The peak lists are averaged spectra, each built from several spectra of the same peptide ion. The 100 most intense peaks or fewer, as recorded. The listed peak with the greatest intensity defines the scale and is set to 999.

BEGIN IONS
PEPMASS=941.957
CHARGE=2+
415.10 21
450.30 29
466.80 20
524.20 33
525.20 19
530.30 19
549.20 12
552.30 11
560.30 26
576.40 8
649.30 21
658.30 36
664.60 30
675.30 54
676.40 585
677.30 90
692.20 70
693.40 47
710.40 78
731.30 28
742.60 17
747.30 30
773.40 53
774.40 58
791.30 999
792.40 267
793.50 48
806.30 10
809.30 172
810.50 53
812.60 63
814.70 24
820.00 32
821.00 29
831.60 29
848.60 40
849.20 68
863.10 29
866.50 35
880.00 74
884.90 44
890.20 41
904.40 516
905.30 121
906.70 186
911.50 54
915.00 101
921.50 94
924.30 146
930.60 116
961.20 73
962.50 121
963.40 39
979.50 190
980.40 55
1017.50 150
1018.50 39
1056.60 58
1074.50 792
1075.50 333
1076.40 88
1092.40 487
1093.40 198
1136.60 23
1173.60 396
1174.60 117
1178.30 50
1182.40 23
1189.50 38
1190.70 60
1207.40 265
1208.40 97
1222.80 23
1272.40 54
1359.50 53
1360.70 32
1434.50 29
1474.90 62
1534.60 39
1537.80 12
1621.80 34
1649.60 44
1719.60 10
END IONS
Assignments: 450.30 -> y4 | 676.40 -> y6 +PE | 791.30 -> y7 +D | 904.40 -> y8 +L | 1017.50 -> y9 +L | 1074.50 -> y10 +G | 1173.60 -> y11 +V | 884.90 -> y16++ | 524.20 -> b4 | 710.40 -> b6 +SV | 809.30 -> b7 +V | 866.50 -> b8 +G | 979.50 -> b9 +L | 1092.40 -> b10 +L | 1207.40 -> b11 +D | 1534.60 -> b14 +PET | 1649.60 -> b15 +D | 658.30 -> y6-H2O | 773.40 -> y7-H2O | 692.20 -> b6-H2O | 962.50 -> b9-NH3 | 1189.50 -> b11-H2O | 677.30 -> y6 13C | 905.30 -> y8 13C | 963.40 -> b9-NH3 13C | 980.40 -> b9 13C | 1018.50 -> y9 13C | 1075.50 -> y10 13C | 1093.40 -> b10 13C | 1174.60 -> y11 13C | 1208.40 -> b11 13C
Ranking:
* NFFDSVVGLLDPETDSK | 99%
Modifications: none; Intensity explained: 71%; Protein match: Protein arginine N-methyltransferase 2 (rmt2, Q10170); Position in protein: 272-288; Species: Schizosaccharomyces pombe

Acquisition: The sample under study is from Schizosaccharomyces pombe. The fragments were produced by CID. Low-resolution MS/MS; allow 0.5 m/z on fragment masses.